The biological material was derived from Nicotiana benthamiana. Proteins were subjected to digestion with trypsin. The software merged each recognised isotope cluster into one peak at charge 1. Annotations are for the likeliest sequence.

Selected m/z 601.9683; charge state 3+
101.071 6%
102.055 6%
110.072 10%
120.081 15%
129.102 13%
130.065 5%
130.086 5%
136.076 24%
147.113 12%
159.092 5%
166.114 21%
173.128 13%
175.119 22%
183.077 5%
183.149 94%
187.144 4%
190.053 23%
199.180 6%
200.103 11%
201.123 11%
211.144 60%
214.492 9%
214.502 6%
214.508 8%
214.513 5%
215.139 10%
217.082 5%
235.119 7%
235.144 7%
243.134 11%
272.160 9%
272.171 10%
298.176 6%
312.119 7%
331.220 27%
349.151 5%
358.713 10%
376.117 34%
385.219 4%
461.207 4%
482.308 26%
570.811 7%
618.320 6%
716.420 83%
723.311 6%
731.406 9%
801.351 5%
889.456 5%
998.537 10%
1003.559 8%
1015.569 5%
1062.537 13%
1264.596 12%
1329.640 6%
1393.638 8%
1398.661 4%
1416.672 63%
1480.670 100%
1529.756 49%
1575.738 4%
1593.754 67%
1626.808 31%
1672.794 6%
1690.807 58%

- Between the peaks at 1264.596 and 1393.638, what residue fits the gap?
  Delta = 129.042; match: glutamate (E) (residue mass 129.043).

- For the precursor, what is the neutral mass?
  1802.883 Da, calculated as (m/z − 1.00728) × 3.

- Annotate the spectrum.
  - y1 +R, 175.119
- y2 +R, 331.220
- y2++, 166.114
- y8, 1062.537
- y10 +SD, 1264.596
- y11 +E, 1393.638
- y12 +S, 1480.670
- y13 +L, 1593.754
- y14 +P, 1690.807
- b2 +LP, 211.144
- y6-H2O++, 385.219
- y8-CH4SO, 998.537
- y11-CH4SO, 1329.640
- y12-CH4SO, 1416.672
- y13-CH4SO, 1529.756
- y13-H2O, 1575.738
- y14-CH4SO, 1626.808
- y14-H2O, 1672.794
- a2, 183.149
- int(LS-CO), 173.128
- int(LS), 201.123
- int(EL-CO), 215.139
- int(SE), 217.082
- int(EL), 243.134
- int(PLS), 298.176
- imm. Q, 101.071
- imm. E, 102.055

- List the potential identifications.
  LPLSESDM(+15.99)QVELDRR
Posterior probability: 0.99

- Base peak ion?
  The ion at m/z 1480.670 is y12, corresponding to the last 12 residues (SESDMQVELDRR), charge 1+.

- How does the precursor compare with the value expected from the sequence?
  Expected m/z 601.9684; deviation -0.1 ppm.